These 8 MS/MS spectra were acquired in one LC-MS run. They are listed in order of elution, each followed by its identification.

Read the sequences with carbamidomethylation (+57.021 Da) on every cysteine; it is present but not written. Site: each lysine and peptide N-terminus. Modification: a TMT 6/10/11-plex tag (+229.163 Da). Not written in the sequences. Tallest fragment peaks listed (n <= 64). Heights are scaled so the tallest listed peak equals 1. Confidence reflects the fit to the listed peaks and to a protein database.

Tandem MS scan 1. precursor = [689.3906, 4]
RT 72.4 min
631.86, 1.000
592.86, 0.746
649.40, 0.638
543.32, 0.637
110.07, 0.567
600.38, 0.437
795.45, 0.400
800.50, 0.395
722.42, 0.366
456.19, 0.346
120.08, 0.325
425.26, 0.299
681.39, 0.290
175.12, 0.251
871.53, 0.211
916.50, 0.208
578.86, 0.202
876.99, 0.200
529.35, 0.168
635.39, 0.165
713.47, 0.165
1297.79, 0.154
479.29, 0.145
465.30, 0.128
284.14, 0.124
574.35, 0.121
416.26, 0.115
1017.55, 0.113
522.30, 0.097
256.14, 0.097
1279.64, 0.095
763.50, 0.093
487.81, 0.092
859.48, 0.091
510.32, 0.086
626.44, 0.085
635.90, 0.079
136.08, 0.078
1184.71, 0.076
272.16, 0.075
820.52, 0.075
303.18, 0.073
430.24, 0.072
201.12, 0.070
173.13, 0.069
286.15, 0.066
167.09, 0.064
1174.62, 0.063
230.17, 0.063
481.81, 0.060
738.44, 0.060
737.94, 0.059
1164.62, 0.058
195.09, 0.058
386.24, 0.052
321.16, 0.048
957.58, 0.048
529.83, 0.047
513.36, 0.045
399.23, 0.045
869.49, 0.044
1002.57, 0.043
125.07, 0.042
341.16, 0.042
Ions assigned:
110.07 Imm-H
167.09 int. HG-CO
173.13 int. SL-CO
175.12 y1
195.09 int. HG
201.12 int. SL
230.17 whole tag
256.14 int. PW-CO
272.16 int. ASL
284.14 int. PW
286.15 y2-NH3
303.18 y2
341.16 int. PWG
399.23 y3-NH3
416.26 y3
456.19 int. PWGD
479.29 b7++
513.36 b3
529.35 y4
543.32 b8++
592.86 b9++
600.38 y5
626.44 b4
649.40 b10++
713.47 y6
763.50 b5
800.50 y7
820.52 b6
871.53 y8
876.99 b14++
957.58 b7
1002.57 y9
1174.62 y11
1184.71 b9
1297.79 b10
ID: IGLIHGHQVIPWGDMASLALLQR
How sure: 99%

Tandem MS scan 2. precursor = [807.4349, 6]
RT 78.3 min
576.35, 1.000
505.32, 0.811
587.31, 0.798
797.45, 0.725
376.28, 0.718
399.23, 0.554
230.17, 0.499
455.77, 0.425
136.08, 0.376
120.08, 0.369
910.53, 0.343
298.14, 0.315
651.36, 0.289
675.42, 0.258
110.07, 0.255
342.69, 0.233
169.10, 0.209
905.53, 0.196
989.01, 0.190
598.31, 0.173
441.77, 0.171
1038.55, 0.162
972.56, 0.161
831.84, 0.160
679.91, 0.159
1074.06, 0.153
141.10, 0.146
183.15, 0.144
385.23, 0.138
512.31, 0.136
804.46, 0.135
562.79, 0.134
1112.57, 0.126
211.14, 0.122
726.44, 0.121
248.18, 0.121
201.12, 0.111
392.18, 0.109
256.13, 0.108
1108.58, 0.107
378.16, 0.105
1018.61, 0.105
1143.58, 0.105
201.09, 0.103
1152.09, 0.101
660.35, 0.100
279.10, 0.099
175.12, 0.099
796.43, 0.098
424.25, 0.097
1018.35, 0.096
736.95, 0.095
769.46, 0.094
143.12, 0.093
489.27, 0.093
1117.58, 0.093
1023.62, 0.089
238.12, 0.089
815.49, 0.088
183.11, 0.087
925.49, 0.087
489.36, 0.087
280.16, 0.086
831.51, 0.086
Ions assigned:
110.07 Imm-H
120.08 Imm-F
136.08 Imm-Y
141.10 int. PA-CO
169.10 int. PA
183.15 int. PL-CO
201.09 int. EA
211.14 int. PL
230.17 whole tag
238.12 int. SPA-H2O
256.13 int. SPA
279.10 int. YD
298.14 int. PAE
342.69 b4++
376.28 y1
378.16 int. YDV
392.18 int. LYD
399.23 b5++
424.25 b2
455.77 b6++
505.32 y2
512.31 b7++
576.35 y3
587.31 b3
651.36 b9++
675.42 y4
769.46 a5
797.45 b5
804.46 y5
910.53 b6
972.56 y7
1023.62 b7
ID: HGYPLILYDVFPDVCKEFKEAGEQVASSPAEVAEK
How sure: 90%

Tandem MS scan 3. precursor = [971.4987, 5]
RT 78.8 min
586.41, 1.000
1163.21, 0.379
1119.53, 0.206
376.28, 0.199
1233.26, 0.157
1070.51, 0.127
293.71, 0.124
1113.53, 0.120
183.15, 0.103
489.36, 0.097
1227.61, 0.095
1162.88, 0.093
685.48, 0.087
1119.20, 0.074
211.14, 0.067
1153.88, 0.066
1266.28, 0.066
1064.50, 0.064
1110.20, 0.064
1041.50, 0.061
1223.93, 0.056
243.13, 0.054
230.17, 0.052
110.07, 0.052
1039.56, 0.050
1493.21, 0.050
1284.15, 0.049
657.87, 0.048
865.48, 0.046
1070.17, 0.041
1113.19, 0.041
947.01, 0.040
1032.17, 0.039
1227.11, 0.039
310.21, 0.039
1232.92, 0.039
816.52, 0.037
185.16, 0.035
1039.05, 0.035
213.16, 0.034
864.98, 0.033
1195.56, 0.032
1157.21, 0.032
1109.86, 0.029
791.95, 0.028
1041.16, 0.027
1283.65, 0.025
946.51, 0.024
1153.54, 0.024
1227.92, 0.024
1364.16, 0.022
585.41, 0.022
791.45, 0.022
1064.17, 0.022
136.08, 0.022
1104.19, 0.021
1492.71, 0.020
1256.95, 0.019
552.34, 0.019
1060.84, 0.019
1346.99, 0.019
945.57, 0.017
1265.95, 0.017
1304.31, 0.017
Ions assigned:
110.07 Imm-H
136.08 Imm-Y
183.15 int. PI-CO
185.16 int. IV-CO
211.14 int. PI
213.16 int. IV
230.17 whole tag
243.13 int. EI
293.71 y3++
310.21 int. PIV
376.28 y1
489.36 y2
552.34 int. PIVLE
586.41 y3
657.87 b10++
685.48 y4
791.45 b13++
791.95 b13++ iso1
816.52 y5
864.98 b14++
865.48 b14++ iso1
945.57 y6
946.51 b15++
947.01 b15++ iso1
1039.05 b17++
1039.56 b17++ iso1
1041.16 b26+++
1041.50 b26+++ iso1
1070.17 b27+++
1070.51 b27+++ iso1
1119.20 b28+++
1119.53 b28+++ iso1
1162.88 b29+++
1227.11 b20++
1227.61 b20++ iso1
1232.92 b31+++
1233.26 b31+++ iso1
1265.95 b32+++
1266.28 b32+++ iso1
1283.65 b21++
1284.15 b21++ iso1
1492.71 b25++
1493.21 b25++ iso1
ID: LNQATVTSNRPGLFYGQCSEICGSNHSFMPIVLEMVPLK
How sure: 99%

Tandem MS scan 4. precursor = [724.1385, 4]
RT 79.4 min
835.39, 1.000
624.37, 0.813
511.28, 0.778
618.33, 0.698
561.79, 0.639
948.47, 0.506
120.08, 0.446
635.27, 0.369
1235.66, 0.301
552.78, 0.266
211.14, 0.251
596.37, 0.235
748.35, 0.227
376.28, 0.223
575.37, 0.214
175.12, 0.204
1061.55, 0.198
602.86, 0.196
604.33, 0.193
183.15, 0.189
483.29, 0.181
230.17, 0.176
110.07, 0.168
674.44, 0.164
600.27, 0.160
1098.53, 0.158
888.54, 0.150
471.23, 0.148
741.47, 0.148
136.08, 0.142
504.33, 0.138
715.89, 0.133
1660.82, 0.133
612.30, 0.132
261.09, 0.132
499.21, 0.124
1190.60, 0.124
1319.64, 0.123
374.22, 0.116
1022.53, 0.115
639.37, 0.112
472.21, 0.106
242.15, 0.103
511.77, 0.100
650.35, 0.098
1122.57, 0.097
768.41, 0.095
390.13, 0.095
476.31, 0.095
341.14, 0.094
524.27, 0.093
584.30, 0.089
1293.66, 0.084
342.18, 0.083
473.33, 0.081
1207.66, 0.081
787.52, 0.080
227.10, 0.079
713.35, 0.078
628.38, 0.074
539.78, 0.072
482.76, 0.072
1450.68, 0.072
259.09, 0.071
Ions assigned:
120.08 Imm-F
136.08 Imm-Y
230.17 whole tag
376.28 y1
476.31 b2
504.33 y2
575.37 y3
596.37 y9++
639.37 b3
674.44 y4
768.41 b4
787.52 y5
1098.53 b8
ID: FVYEGSADFSCLPTFGVIVAQK
How sure: 90%
Looks chimeric with: GSHIPENTGIPLMEELISIYCHR (4+), giving y1 175.12, b2 374.22, y3 472.21, b3 511.28, b4 624.37, y4 635.27, y5 748.35, y6 835.39, y7 948.47, y8 1061.55, b9 1122.57, y9 1190.60, b10 1235.66, y10 1319.64, y11 1450.68, y13 1660.82

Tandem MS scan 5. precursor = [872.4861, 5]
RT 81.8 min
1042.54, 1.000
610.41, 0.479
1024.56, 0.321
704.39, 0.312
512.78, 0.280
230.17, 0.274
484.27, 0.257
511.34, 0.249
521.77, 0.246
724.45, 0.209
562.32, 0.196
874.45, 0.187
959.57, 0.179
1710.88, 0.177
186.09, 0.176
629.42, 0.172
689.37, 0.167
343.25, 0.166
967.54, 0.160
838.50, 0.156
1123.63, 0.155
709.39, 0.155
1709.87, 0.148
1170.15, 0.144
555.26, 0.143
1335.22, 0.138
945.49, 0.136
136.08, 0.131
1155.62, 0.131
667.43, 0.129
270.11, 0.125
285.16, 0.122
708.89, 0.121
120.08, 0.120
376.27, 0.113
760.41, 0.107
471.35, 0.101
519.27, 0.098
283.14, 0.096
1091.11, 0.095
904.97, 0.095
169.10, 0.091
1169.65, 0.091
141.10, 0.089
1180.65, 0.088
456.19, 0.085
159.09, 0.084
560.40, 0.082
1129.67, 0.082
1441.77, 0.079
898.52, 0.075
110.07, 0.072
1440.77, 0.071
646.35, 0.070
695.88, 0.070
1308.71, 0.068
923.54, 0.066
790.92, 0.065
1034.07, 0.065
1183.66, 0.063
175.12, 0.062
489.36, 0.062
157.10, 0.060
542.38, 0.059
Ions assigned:
141.10 int. PA-CO
157.10 int. VG
159.09 Imm-W
169.10 int. PA
175.12 y1
186.09 int. GQ
230.17 whole tag
270.11 int. PGD
283.14 int. PAN
285.16 int. VGQ
343.25 b1
456.19 int. PGDW
471.35 int. LK
511.34 b3
519.27 y4
521.77 y10++
542.38 int. ALK
555.26 int. PGDWV
610.41 b4
629.42 int. SALK
667.43 b5
689.37 y6
724.45 b6
760.41 y7
838.50 b7
874.45 y8
945.49 y9
967.54 b8
1024.56 b9
1034.07 y17++
1042.54 y10
1123.63 b10
1155.62 y11
1169.65 y20++
1170.15 y20++ iso1
1180.65 b11
1308.71 b12
1440.77 y13
1441.77 y13 iso1
1709.87 y16
1710.88 y16 iso1
ID: LPAVGGNEGVGQVIAVGSSVSALKPGDWVIPANAGLGTWR
How sure: 99%

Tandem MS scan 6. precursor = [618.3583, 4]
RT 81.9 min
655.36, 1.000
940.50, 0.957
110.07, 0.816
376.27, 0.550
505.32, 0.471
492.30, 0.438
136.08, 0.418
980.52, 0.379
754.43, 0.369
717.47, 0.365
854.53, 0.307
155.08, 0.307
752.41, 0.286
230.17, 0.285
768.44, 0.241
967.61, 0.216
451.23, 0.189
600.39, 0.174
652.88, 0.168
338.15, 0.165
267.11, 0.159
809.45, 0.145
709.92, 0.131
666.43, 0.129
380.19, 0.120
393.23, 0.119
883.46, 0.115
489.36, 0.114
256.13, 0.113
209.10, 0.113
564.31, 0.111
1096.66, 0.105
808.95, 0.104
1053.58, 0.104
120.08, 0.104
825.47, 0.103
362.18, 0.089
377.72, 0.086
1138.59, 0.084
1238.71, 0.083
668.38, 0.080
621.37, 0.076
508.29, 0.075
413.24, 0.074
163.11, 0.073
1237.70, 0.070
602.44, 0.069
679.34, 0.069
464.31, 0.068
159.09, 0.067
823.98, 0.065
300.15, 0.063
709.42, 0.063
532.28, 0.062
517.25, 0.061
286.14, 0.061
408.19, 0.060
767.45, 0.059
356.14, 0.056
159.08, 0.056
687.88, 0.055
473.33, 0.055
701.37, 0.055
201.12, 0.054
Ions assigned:
110.07 Imm-H
136.08 Imm-Y
209.10 int. AH
230.17 whole tag
267.11 int. HE
286.14 int. VAD
300.15 int. ADI
338.15 int. AHE
362.18 int. HEI-H2O
376.27 y1
380.19 int. HEI
393.23 b1
413.24 int. ADIL
451.23 int. LAHE
464.31 a2
492.30 b2
505.32 y2
517.25 int. HEIH
600.39 y3-H2O
652.88 y9++
655.36 b3
687.88 b10++
709.42 y10++
717.47 y4
752.41 b11++
754.43 b4
808.95 b12++
809.45 b12++ iso1
825.47 b5
854.53 y5
940.50 b6
967.61 y6
1053.58 b7
1096.66 y7
1237.70 b9
1238.71 b9 iso1
ID: YVYVADILAHEIHVLEK
How sure: 99%

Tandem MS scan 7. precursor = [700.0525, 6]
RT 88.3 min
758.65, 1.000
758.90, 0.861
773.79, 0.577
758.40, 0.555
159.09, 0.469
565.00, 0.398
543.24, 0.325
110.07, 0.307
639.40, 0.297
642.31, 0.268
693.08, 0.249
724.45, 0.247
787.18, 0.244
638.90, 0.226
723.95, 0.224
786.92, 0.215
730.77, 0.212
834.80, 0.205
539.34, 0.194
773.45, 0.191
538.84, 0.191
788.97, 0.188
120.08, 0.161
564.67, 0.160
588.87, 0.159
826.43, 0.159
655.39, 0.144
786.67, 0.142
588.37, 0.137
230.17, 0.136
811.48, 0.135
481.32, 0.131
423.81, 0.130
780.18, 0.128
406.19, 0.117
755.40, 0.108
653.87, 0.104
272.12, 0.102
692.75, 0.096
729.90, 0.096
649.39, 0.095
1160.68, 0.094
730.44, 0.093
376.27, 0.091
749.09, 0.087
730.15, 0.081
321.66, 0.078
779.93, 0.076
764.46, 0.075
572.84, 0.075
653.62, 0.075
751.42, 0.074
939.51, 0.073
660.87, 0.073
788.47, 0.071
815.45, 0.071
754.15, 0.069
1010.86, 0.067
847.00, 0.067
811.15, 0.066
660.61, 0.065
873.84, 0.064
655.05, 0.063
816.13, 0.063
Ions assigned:
110.07 Imm-H
120.08 Imm-F
230.17 whole tag
272.12 y4++
321.66 y5++
406.19 y3
543.24 y4
572.84 b6++
642.31 y5
749.09 b14+++
751.42 b9++
755.40 y6
826.43 y7
834.80 b17+++
939.51 y8
1010.86 b21+++
ID: NISQKDIEDSIKGELSGHFEDLLLAIVHCAR
How sure: 90%

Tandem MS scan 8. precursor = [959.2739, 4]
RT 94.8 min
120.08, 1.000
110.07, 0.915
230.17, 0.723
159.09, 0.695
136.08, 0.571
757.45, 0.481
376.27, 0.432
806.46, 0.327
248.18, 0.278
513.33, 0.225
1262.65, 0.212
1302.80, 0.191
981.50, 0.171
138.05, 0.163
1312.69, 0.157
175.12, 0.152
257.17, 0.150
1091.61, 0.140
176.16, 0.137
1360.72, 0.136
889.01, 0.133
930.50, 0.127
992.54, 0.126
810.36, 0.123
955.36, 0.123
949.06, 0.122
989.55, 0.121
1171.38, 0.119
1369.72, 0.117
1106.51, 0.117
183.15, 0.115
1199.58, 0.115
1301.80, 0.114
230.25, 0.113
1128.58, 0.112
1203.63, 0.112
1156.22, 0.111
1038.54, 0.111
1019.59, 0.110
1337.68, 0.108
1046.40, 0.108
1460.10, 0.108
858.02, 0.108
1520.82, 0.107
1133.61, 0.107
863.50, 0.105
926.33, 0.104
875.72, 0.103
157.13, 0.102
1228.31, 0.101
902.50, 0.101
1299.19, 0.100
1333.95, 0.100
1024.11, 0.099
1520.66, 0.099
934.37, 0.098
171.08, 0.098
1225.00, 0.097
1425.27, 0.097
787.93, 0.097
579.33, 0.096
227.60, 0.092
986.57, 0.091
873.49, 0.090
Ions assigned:
110.07 Imm-H
120.08 Imm-F
136.08 Imm-Y
159.09 Imm-W
230.17 whole tag
257.17 y2++
376.27 y1
513.33 y2
757.45 y4
806.46 b5
992.54 b6
1091.61 b7
1262.65 b17++
1425.27 b20++
ID: VLNSYWVGEDSTYKFFEVILIDPFHK
How sure: 90%

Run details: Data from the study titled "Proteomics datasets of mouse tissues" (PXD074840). The origin of the sample is Mus musculus. Sample details: strain: C57BL/6N; sex: male and female mixed in TMT set. Protease used: trypsin. Instrument: Orbitrap Exploris 240 (fragmentation by HCD).